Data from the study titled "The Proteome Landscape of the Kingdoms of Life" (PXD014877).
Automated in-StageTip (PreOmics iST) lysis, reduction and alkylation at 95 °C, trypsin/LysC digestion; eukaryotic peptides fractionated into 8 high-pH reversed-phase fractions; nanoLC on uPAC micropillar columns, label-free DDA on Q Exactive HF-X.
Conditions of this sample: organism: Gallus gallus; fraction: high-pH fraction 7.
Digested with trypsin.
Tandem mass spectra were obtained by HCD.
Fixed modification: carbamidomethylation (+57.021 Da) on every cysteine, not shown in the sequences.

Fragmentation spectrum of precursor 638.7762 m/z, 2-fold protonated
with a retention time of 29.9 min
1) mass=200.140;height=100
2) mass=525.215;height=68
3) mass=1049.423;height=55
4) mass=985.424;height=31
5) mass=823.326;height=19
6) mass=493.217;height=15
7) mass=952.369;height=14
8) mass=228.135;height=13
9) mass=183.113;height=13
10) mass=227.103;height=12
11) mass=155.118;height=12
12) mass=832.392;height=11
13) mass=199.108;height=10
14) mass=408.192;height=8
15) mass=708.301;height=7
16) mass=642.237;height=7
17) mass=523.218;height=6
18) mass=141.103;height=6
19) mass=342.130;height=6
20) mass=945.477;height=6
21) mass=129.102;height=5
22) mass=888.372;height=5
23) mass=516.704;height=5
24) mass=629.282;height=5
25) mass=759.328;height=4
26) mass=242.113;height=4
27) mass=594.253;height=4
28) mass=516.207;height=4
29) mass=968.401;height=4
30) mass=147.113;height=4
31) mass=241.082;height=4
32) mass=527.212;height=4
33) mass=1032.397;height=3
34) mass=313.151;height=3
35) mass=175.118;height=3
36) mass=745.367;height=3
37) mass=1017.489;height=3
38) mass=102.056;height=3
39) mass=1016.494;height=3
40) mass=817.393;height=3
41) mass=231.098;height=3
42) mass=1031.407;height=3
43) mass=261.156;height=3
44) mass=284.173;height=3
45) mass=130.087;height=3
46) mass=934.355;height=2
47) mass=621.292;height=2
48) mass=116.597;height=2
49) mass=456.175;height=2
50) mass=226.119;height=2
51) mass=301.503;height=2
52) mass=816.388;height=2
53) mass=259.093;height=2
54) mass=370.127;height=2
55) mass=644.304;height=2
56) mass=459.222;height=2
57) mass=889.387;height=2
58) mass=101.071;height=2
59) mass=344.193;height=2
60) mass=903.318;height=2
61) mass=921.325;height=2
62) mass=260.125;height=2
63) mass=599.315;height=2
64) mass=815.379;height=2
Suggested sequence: NIPEDNADM(ox)NK (0.99)
Mods: oxidation on M9
Theoretical neutral mass: 1275.5401 Da
Intensity explained: 79%
Cleavages seen: 9 of 10
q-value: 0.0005
Measured neutral mass: 1275.538 Da
Marked peaks: 102.056 imm(E), 129.102 y1-H2O, 130.087 y1-NH3, 147.113 y1, 199.108 internal-PE-CO, 200.140 a2, 227.103 internal-PE, 228.135 b2, 261.156 y2, 342.130 internal-PED, 344.193 y3-CH4SO, 408.192 y3, 456.175 internal-PEDN, 459.222 y4-CH4SO, 493.217 y9-CH4SO 2+, 516.207 y9-H2O 2+, 516.704 y9-NH3 2+, 523.218 y4, 525.215 y9 2+, 527.212 internal-PEDNA, 594.253 y5, 642.237 internal-PEDNAD, 644.304 y6-CH4SO, 708.301 y6, 759.328 y7-CH4SO, 823.326 y7, 888.372 y8-CH4SO, 934.355 y8-H2O, 952.369 y8, 985.424 y9-CH4SO, 1031.407 y9-H2O, 1032.397 y9-NH3, 1049.423 y9